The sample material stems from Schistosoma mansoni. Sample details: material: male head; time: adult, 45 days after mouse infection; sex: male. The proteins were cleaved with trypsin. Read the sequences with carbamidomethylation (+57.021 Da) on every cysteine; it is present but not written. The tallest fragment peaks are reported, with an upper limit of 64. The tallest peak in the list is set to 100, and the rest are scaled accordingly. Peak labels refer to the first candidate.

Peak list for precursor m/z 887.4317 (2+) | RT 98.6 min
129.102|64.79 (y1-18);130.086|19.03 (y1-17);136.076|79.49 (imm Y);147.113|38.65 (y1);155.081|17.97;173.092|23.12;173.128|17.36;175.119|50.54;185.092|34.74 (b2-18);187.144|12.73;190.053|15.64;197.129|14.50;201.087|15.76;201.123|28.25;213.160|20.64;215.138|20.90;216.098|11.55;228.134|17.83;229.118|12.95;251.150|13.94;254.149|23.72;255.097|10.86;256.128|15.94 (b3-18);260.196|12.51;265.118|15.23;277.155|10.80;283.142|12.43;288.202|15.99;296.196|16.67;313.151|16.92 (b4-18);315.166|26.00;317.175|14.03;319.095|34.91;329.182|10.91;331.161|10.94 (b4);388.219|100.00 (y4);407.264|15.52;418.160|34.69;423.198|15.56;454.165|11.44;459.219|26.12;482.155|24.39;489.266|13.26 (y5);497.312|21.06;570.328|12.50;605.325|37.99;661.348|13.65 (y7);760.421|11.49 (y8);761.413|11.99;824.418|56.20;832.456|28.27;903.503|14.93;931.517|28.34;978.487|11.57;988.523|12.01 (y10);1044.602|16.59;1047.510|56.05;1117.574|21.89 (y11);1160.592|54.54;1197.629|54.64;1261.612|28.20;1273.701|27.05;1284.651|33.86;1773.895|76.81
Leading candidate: TTAGYYELDVTATPGSK (very strong, 99%)
PTMs: none
Monoisotopic mass: 1772.8469 Da
Precursor mass error: +1.1 ppm
Cleavages seen: 8 of 16
Observed mass: 1772.849 Da
Order not shown by the fragments: T1-G4, L8-D9, T11-A12, P14-S16
Looks chimeric with: ATVTGATQLVNISQAATK, charge 2, m/z 887.49; its peaks: b2 173.092, y6 605.325, y8 832.456, y9 931.517, y10 1044.602, y12 1273.701